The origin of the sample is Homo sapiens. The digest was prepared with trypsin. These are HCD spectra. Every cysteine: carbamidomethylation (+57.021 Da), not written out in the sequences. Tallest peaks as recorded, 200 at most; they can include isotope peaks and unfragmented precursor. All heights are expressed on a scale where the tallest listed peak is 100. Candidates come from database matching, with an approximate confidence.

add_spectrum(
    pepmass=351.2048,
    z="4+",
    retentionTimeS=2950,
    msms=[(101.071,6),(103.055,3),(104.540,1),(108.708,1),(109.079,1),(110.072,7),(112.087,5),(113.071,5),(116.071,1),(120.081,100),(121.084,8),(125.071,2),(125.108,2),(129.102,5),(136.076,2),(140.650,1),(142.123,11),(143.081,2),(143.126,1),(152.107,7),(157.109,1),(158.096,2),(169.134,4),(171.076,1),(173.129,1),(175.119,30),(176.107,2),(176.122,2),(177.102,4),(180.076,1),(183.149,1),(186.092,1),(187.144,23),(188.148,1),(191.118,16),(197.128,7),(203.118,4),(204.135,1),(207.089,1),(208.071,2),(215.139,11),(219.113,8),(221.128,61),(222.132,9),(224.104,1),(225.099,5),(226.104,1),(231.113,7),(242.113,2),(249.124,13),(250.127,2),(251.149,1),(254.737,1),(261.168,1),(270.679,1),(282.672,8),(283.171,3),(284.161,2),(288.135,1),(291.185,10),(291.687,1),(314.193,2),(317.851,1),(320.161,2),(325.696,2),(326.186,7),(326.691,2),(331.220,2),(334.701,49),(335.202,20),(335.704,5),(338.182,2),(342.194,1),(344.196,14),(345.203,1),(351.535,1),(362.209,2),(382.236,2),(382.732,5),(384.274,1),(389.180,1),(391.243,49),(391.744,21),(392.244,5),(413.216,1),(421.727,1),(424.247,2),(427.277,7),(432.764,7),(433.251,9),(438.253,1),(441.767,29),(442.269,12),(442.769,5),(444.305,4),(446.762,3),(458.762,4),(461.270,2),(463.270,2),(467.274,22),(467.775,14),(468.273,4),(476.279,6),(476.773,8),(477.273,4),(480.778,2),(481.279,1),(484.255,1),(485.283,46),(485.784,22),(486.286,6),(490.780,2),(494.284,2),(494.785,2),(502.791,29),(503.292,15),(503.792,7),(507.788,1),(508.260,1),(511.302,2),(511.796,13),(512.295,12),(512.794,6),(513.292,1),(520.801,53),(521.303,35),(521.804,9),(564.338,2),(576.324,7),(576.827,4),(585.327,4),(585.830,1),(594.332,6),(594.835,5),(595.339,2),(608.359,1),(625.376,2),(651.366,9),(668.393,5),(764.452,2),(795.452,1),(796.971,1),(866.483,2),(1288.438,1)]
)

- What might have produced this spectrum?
  LTFASTLSHLRR
Estimated confidence: 99%

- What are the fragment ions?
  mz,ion
110.072,imm H
112.087,imm R-NH3
120.081,imm F
121.084,imm F M+1
157.109,y1-H2O
175.119,y1
176.122,y1 M+1
187.144,a2
188.148,a2 M+1
191.118,int. FA-CO
197.128,b2-H2O
207.089,int. SH-H2O
215.139,b2
219.113,int. FA
221.128,int. TF-CO
222.132,int. TF-CO M+1
225.099,int. SH
226.104,int. SH M+1
231.113,int. TF-H2O
249.124,int. TF
250.127,int. TF M+1
251.149,int. HL
261.168,y6+++
282.672,y4-NH3++
283.171,y4-NH3++ M+1
291.185,y4++
291.687,y4++ M+1
314.193,y2-NH3
320.161,int. TFA
325.696,y5-H2O++
326.186,y5-NH3++
326.691,y5-NH3++ M+1
331.220,y2
334.701,y5++
335.202,y5++ M+1
335.704,y5++ M+2
338.182,int. LSH
344.196,b3-H2O
345.203,b3-H2O M+1
362.209,b3
382.236,y6-H2O++
382.732,y6-NH3++
391.243,y6++
391.744,y6++ M+1
392.244,y6++ M+2
427.277,y3-NH3
432.764,y7-H2O++
441.767,y7++
442.269,y7++ M+1
442.769,y7++ M+2
444.305,y3
476.279,y8-H2O++
476.773,y8-NH3++
477.273,y8-NH3++ M+1
485.283,y8++
485.784,y8++ M+1
486.286,y8++ M+2
494.284,int. SHLR
511.796,y9-H2O++
512.295,y9-H2O++ M+1
512.794,y9-H2O++ M+2
513.292,y9-H2O++ M+3
520.801,y9++
521.303,y9++ M+1
521.804,y9++ M+2
564.338,y4-NH3
585.327,y10-H2O++
585.830,y10-H2O++ M+1
594.332,y10++
594.835,y10++ M+1
595.339,y10++ M+2
651.366,y5-NH3
668.393,y5
764.452,y6-NH3